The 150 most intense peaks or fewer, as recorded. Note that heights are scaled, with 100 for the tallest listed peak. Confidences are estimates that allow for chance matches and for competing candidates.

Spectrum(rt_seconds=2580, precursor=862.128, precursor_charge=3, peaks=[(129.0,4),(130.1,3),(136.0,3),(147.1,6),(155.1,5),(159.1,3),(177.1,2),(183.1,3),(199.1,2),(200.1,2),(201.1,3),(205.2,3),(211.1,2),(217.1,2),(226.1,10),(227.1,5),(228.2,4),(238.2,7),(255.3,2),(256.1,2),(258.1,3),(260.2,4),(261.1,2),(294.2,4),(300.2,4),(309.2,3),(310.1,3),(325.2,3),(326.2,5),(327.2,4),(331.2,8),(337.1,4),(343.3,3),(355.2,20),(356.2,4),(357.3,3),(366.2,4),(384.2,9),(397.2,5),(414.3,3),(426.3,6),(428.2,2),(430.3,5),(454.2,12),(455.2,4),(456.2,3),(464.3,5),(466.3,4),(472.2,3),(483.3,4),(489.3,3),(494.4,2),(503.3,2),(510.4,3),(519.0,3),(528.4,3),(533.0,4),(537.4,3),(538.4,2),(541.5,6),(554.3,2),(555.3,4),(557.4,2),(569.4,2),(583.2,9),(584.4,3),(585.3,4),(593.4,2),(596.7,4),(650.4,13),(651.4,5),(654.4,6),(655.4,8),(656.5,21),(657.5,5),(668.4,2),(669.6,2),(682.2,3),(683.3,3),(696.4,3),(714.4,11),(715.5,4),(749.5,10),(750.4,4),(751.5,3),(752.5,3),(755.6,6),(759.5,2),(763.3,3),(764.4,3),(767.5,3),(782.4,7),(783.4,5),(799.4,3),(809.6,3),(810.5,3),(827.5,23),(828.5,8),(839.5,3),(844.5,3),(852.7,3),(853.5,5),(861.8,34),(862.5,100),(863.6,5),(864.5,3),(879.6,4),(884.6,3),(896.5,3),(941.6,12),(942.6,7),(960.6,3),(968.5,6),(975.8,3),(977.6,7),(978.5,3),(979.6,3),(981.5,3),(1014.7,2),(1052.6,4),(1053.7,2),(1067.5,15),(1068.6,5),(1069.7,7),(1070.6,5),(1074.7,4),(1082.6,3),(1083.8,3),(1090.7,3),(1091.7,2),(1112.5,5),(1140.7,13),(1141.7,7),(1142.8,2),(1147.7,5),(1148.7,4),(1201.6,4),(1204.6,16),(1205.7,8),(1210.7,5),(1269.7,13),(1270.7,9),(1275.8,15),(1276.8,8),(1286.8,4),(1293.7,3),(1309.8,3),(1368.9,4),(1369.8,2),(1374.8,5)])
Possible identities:
1. PQVM(ox)LELPGTQVAGGDLLVGEGIFK, probability 98%
PTMs: oxidation on M4
Elemental formula: C116H190N28O36S
Calculated mass: 2583.3618 Da
Share of listed intensity explained: 25%
Bond coverage: 20 of 24
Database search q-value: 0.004
From protein: Periaxin (Prx, O55103)
Position in protein: 1124-1148
Species: Mus musculus
Observed mass: 2583.362 Da
Order not fixed by the main ion series: P1-Q2, P8-G9, G22-I23
Ions assigned:
147.1: y_1
294.2: y_2
464.3: y_4
593.4: y_5
650.4: y_6
749.5: y_7
975.8: y_9
1090.7: y_10
1147.7: y_11
1204.6: y_12
1275.8: y_13
1374.8: y_14
879.6: y_18 2+
226.1: b_2
325.2: b_3
472.2: b_4
585.3: b_5
714.4: b_6
827.5: b_7
981.5: b_9
1082.6: b_10
1309.8: b_12
655.4: b_12 2+
844.5: y_8-H2O
696.4: b_6-H2O
810.5: b_7-NH3
651.4: y_6 M+1
715.5: b_6 M+1
750.4: y_7 M+1
828.5: b_7 M+1
1083.8: b_10 M+1
1091.7: y_10 M+1
1148.7: y_11 M+1
1205.7: y_12 M+1
1276.8: y_13 M+1

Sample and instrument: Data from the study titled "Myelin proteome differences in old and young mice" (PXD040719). Derived from Mus musculus. The study asks how the peripheral nerve myelin proteome changes with ageing in mice. Myelin fractions were isolated from pooled sciatic nerves of young (2-3 months) and old (18 months) mice, with three pools per age, and analysed by label-free proteomics. The sample: strain: C57BL/6J; material: sciatic nerve myelin fraction (pooled nerves); extract: myelin isolated by sucrose gradient ultracentrifugation. Proteolysis: trypsin. Instrument: Orbitrap Fusion Lumos (fragmentation by HCD). Expect fragment mass errors of up to 0.5 m/z.